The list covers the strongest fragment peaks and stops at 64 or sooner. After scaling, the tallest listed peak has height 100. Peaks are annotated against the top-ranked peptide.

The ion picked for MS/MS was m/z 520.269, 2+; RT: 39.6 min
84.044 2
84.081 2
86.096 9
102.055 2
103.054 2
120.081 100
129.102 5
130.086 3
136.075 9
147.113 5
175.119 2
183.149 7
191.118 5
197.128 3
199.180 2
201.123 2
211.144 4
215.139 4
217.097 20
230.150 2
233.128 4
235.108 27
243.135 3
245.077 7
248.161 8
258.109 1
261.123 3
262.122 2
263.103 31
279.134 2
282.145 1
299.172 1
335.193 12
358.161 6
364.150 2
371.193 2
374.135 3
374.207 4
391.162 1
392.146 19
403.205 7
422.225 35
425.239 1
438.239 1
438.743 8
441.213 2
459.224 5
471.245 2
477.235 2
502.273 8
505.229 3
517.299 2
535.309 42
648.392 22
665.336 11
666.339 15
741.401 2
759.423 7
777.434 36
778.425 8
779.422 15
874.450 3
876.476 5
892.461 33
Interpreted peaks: 147.113 is y1; 248.161 is y2; 335.193 is y3; 422.225 is y4; 535.309 is y5; 648.392 is y6; 777.434 is y7; 892.461 is y8; 263.103 is b2; 392.146 is b3; 505.229 is b4; 129.102 is y1-H2O; 130.086 is y1-NH3; 230.150 is y2-H2O; 517.299 is y5-H2O; 759.423 is y7-H2O; 874.450 is y8-H2O; 374.135 is b3-H2O; 235.108 is a2; 364.150 is a3; 477.235 is a4; 201.123 is internal IS; 215.139 is internal EI-CO; 243.135 is internal EI; 245.077 is internal N[Deamidated]E; 358.161 is internal N[Deamidated]EI; 471.245 is internal N[Deamidated]EII; 84.044 is immonium E-H2O; 84.081 is immonium K-NH3; 86.096 is immonium L/I; 102.055 is immonium E; 120.081 is immonium F
Top candidate: FN[Deamidated]EIISSTK
Est. probability: 0.99
Modified residues: deamidation on N2; Calculated mass: 1038.5233 Da; Explained intensity: 73%; Backbone bonds with an ion: 8 of 8

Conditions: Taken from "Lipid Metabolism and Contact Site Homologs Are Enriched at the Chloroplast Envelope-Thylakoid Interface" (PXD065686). The sample was taken from Lathyrus oleraceus. Experimental condition: material: chloroplast membrane fraction; extract: sucrose gradient membrane fraction, in-gel tryptic digest. The peptides result from digestion with trypsin. Acquisition was done on Orbitrap Eclipse.